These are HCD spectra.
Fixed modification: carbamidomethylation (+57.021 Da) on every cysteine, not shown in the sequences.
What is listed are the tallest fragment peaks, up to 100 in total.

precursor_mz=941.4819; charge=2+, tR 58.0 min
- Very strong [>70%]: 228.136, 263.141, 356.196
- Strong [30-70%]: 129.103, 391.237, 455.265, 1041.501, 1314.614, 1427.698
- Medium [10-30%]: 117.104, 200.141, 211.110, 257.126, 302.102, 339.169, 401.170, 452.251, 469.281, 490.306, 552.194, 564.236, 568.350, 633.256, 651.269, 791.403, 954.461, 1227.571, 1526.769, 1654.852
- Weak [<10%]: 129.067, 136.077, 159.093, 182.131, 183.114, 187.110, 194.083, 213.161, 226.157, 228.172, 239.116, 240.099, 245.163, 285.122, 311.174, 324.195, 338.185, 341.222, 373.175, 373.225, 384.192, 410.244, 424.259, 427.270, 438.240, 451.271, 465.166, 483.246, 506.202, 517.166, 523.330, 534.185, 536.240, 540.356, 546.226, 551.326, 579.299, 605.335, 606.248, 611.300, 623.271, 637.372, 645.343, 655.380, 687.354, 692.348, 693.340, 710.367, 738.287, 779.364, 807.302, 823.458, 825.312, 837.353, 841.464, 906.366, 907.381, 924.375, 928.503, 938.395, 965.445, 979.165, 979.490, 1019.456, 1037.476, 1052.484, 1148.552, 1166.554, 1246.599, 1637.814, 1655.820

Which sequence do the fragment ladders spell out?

The precursor appears at m/z 941.4819 with charge 2+; its neutral mass is 1880.949 Da.

From the C-terminus, the y series, with water plus one proton (19.018) as its origin:
y2 263.141: +244.123 = possibly F + P, or L/I + M
y3 391.237: +128.096 = K
y4 490.306: +99.069 = V
y5 605.335: +115.029 = D
y? 791.403: +186.068 = possibly W, or A + D, or E + G
y? 954.461: +163.058 = Y
y? 1041.501: +87.040 = S
y? 1227.571: +186.070 = W
y? 1314.614: +87.043 = S
y? 1427.698: +113.084 = L/I
y? 1526.769: +99.071 = V
End of the y ladder to MH+: 355.19 = a stretch that the mass alone does not identify

b ladder, read from the N-terminal end, beginning with a proton (1.007):
b2 228.136: +227.129 = possibly A + R, or L/I + N, or Q + V
b3 356.196: +128.060 = Q
b4 455.265: +99.069 = V
b5 568.350: +113.085 = L/I
b6 655.380: +87.030 = S
b7 841.464: +186.084 = W
b8 928.503: +87.039 = S

Result: <227.129>QVLSWSY<186.068>DVK<244.123>, incomplete where a mass is shown. Read L as L or I.

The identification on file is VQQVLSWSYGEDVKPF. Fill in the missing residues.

227.129: VQ, 227.127 by calculation
186.068: GE, 186.064 by calculation
244.123: PF, 244.121 by calculation
The peptide's calculated mass is 1880.931 Da.

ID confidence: 0.99
Assignments: 136.077: Y immonium, 159.093: W immonium, 200.141: a(2), 211.110: b(2)-17, 213.161: int VL, 226.157: int KP, 228.136: b(2), 228.172: int VK, 257.126: int QQ, 263.141: y(2), 302.102: int GED, 338.185: b(3)-18, 339.169: b(3)-17, 341.222: int QVL, 356.196: b(3), 373.225: y(3)-18, 391.237: y(3), 401.170: int GEDV, 427.270: a(4), 438.240: b(4)-17, 455.265: b(4), 465.166: int YGED, 469.281: int QQVL, 490.306: y(4), 540.356: a(5), 551.326: b(5)-17, 568.350: b(5), 605.335: y(5), 637.372: b(6)-18, 655.380: b(6), 791.403: y(7), 823.458: b(7)-18, 841.464: b(7), 928.503: b(8), 954.461: y(8), 1041.501: y(9), 1227.571: y(10), 1314.614: y(11), 1427.698: y(12), 1526.769: y(13), 1637.814: y(14)-17